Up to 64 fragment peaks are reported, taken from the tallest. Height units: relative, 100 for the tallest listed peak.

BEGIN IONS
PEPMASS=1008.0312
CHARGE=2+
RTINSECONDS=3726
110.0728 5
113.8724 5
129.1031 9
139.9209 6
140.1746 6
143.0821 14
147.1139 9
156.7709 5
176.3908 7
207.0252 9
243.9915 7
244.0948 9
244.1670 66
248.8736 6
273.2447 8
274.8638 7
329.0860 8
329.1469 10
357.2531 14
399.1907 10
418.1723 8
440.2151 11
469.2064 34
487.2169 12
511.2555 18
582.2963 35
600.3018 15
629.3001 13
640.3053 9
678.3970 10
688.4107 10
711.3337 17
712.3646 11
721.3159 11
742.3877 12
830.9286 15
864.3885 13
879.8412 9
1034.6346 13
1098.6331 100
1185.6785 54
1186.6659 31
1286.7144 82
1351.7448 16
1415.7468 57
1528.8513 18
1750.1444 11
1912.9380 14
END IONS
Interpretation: AAADGTLETSPDVVM[+15.9949]ALLPK, 99%
Elemental formula: C87H147N21O31S | Matched intensity: 68% | Backbone bonds with an ion: 11 of 19 | Taxon: Homo sapiens | Neutral mass: 2014.048 Da | Residues whose order the peaks leave open: A3-D4, G5-T6, P11-V14, M15-L17
Labelled peaks: 1098.6331 y(10), 1286.7144 y(12), 244.1670 y(2), 1415.7468 y(13), 1185.6785 y(11), 582.2963 b(7)-H2O, 469.2064 b(6)-H2O, 1528.8513 y(14), 711.3337 b(8)-H2O, 600.3018 b(7), 143.0821 b(2), 357.2531 y(3), 1034.6346 y(10)-CH4SO, 629.3001 int. PDVVM[+15.9949]A, 487.2169 b(6), 688.4107 y(6), 329.1469 b(4), 399.1907 int. SPDV, 129.1031 y(1)-H2O, 244.0948 int. ADG, 147.1139 y(1)

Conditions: The analysed material came from Homo sapiens. Tandem mass spectra were obtained by HCD.